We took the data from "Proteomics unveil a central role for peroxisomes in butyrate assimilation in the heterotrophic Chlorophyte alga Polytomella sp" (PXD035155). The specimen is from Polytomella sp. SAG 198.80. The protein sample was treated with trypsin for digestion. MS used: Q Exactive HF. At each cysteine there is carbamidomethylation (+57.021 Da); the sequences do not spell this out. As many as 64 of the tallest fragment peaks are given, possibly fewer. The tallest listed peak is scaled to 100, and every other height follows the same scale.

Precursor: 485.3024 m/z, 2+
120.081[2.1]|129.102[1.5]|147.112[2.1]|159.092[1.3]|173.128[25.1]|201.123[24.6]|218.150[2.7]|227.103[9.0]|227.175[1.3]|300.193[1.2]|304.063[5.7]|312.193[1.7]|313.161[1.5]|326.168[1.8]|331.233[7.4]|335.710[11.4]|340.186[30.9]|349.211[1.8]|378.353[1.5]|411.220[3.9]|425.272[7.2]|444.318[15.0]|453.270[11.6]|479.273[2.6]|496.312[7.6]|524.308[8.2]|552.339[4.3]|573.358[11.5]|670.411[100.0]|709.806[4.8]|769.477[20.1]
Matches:
1. SLVPELLAK	almost certain, 99%
PTMs: none | Elemental formula: C45H80N10O13 | Mass error: -0.4 ppm | Intensity explained: 86% | Bond coverage: 7 of 8 | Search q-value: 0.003 | Specificity: one end was not made by the enzyme
Ions assigned: 129.102 [y1-H2O]; 147.112 [y1]; 173.128 [a2]; 201.123 [b2]; 218.150 [y2]; 227.103 [internal-PE]; 227.175 [internal-LL]; 300.193 [b3]; 326.168 [internal-VPE]; 331.233 [y3]; 335.710 [y6^2]; 340.186 [internal-PEL]; 444.318 [y4]; 453.270 [internal-PELL]; 524.308 [internal-PELLA]; 573.358 [y5]; 670.411 [y6]; 769.477 [y7]